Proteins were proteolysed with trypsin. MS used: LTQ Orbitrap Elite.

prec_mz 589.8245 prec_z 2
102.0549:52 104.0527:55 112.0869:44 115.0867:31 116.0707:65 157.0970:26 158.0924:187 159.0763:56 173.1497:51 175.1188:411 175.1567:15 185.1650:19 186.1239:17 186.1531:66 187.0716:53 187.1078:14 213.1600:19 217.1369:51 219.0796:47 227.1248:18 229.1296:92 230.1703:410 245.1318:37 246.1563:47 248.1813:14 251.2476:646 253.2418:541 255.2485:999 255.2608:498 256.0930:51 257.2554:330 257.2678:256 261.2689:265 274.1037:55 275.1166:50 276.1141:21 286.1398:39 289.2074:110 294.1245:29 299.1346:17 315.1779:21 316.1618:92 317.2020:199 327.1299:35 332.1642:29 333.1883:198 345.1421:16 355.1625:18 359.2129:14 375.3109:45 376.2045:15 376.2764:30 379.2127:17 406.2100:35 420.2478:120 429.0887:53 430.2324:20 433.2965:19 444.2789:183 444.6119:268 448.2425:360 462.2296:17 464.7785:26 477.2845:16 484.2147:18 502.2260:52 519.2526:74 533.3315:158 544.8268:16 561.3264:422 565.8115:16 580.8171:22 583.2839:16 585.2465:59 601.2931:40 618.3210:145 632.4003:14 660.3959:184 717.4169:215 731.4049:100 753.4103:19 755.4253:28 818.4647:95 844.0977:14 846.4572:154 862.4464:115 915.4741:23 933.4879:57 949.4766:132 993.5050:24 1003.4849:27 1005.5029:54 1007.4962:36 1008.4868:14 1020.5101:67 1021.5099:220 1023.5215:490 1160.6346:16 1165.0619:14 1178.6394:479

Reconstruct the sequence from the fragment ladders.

Neutral precursor mass: 1177.634 Da, from m/z 589.8245 at charge 2+.

With water plus a proton (19.018) as the starting point, the y ladder from the C-terminus reads:
y1 175.1188: +156.1010 = R
y2 246.1563: +71.0375 = A
y3 333.1883: +87.0320 = S
y4 462.2296: +129.0413 = E
y5 519.2526: +57.0230 = G
y6 618.3210: +99.0684 = V
y7 731.4049: +113.0839 = L/I
y8 862.4464: +131.0415 = M
Final y -> MH+: 316.20 = S with the terminal +229.16

For the b series, read from the N-terminus and start from a proton (1.007):
b1 317.2020: +316.1947 = S with the terminal +229.16
b2 448.2425: +131.0405 = M
b3 561.3264: +113.0839 = L/I
b4 660.3959: +99.0695 = V
b5 717.4169: +57.0210 = G
b6 846.4572: +129.0403 = E
b7 933.4879: +87.0307 = S
Whole peptide (MH+, less water) minus the last b ion: 227.14 = a gap that may be A + R, or L/I + N, or Q + V (this step gives no order)

The sequence assigned to this spectrum is [TMT6plex]-SMIVGESAR, and its computed mass is 1177.633 Da. Note that the steps do not separate L from I.

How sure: very high, 99%
Annotated peaks:
* 102.0549 = Imm-E
* 104.0527 = Imm-M
* 112.0869 = Imm-R-NH3
* 158.0924 = y1-NH3
* 175.1188 = y1
* 229.1296 = y2-NH3
* 230.1703 = intact tag
* 246.1563 = y2
* 256.0930 = internal GES-H2O
* 274.1037 = internal GES
* 286.1398 = internal VGE
* 289.2074 = a1
* 315.1779 = y3-H2O
* 316.1618 = y3-NH3
* 317.2020 = b1
* 333.1883 = y3
* 345.1421 = internal GESA
* 420.2478 = a2
* 430.2324 = b2-H2O
* 448.2425 = b2
* 462.2296 = y4
* 502.2260 = y5-NH3
* 519.2526 = y5
* 533.3315 = a3
* 561.3264 = b3
* 580.8171 = precursor-H2O++
* 601.2931 = y6-NH3
* 618.3210 = y6
* 632.4003 = a4
* 660.3959 = b4
* 717.4169 = b5
* 731.4049 = y7
* 818.4647 = a6
* 846.4572 = b6
* 862.4464 = y8
* 915.4741 = b7-H2O
* 933.4879 = b7
* 1178.6394 = precursor